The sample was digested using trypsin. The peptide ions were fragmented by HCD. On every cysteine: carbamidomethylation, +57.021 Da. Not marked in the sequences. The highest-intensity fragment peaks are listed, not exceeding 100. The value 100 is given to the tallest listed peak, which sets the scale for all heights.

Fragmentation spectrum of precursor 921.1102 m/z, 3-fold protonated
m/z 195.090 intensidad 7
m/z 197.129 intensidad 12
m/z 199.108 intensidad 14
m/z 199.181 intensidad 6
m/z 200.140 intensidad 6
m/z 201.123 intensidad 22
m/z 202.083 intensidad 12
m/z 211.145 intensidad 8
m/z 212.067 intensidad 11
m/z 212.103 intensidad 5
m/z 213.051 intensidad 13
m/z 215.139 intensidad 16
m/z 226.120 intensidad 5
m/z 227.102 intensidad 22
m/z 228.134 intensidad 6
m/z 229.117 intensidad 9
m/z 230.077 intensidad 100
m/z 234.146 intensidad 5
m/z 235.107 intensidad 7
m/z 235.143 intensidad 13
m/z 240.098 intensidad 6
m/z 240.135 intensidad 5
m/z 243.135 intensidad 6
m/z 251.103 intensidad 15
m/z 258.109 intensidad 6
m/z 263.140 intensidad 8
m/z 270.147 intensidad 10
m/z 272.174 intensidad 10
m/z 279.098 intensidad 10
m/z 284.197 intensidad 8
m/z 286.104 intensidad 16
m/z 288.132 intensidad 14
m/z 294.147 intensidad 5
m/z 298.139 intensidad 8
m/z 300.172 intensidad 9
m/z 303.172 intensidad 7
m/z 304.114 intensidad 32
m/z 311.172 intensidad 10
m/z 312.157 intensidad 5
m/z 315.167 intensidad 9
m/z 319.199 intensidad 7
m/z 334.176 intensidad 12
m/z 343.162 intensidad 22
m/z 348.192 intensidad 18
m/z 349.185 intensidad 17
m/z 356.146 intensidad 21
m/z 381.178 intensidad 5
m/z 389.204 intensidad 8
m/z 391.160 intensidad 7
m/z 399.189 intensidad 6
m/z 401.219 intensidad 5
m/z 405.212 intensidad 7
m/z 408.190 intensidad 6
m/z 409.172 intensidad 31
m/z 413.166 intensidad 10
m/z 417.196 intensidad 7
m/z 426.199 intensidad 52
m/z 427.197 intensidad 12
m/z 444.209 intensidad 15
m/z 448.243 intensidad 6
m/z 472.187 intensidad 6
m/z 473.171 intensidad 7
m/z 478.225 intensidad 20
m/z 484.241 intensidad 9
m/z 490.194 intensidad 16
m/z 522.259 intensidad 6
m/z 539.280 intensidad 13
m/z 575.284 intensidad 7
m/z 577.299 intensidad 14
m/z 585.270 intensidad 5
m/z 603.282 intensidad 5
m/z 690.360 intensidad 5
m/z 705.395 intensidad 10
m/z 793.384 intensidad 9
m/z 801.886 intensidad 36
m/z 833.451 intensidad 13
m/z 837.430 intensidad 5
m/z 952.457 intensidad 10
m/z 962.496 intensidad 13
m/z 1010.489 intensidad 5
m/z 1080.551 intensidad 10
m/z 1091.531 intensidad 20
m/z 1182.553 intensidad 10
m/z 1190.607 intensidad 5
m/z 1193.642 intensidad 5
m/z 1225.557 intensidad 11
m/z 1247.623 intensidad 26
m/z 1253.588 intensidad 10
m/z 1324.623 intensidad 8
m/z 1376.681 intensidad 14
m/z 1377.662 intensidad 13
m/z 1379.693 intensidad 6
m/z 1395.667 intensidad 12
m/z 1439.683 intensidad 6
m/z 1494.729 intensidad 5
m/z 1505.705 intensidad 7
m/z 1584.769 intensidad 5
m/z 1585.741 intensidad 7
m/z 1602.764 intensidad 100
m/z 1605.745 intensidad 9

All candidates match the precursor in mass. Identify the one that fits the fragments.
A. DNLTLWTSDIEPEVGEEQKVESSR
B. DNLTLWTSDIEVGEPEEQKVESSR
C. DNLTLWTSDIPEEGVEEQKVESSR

Candidate C: DNLTLWTSDIPEEGVEEQKVESSR.

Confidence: 99%
Assigned peaks: 349.185 -> y3; 478.225 -> y4; 577.299 -> y5; 705.395 -> y6; 833.451 -> y7; 962.496 -> y8; 1091.531 -> y9; 1190.607 -> y10; 1247.623 -> y11; 1376.681 -> y12; 1505.705 -> y13; 1602.764 -> y14; 801.886 -> y14^2; 230.077 -> b2; 343.162 -> b3; 444.209 -> b4; 1584.769 -> y14-H2O; 1585.741 -> y14-NH3; 793.384 -> y14-NH3^2; 212.067 -> b2-H2O; 213.051 -> b2-NH3; 426.199 -> b4-H2O; 539.280 -> b5-H2O; 202.083 -> a2; 315.167 -> a3; 197.129 -> internal-LT-H2O; 199.108 -> internal-PE-CO; 200.140 -> internal-NL-CO; 201.123 -> internal-DI-CO; 211.145 -> internal-IP; 215.139 -> internal-LT; 227.102 -> internal-PE; 228.134 -> internal-NL; 229.117 -> internal-DI; 240.098 -> internal-EQ-H2O; 258.109 -> internal-EQ; 272.174 -> internal-LW-CO; 286.104 -> internal-TSD-H2O; 300.172 -> internal-LW; 304.114 -> internal-TSD; 356.146 -> internal-PEE; 401.219 -> internal-TLW; 413.166 -> internal-PEEG; 417.196 -> internal-TSDI; 490.194 -> internal-WTSD